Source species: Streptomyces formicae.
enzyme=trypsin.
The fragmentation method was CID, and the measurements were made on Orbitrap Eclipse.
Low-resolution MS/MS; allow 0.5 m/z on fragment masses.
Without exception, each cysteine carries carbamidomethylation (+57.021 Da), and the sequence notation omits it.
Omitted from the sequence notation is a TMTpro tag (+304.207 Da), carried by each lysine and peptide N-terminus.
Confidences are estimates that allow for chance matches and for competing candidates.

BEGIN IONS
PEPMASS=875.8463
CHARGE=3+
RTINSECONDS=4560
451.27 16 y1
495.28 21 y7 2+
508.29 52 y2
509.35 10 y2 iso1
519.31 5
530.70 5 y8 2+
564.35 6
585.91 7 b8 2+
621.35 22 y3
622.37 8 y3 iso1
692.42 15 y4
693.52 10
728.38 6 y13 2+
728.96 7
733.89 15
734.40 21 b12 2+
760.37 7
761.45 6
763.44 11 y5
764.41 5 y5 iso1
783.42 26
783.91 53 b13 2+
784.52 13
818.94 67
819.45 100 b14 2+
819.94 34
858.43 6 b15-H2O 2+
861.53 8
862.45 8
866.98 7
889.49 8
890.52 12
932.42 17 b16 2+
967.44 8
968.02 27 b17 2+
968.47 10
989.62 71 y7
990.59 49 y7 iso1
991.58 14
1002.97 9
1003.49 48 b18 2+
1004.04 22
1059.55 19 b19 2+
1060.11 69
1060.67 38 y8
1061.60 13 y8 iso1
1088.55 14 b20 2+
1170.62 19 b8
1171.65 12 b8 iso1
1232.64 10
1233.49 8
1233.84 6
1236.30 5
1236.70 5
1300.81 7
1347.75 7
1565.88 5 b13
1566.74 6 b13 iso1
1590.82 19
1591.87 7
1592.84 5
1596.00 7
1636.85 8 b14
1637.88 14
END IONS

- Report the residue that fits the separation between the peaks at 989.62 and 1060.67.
  A difference of 71.05 is observed; it matches alanine (A), residue mass 71.04.

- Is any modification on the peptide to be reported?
  No.

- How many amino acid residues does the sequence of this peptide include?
  Peptide length = 21 residues.

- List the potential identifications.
  ERPLDLAAPAGAVAPEAALGK - near certain, 99%

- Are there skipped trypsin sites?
  No.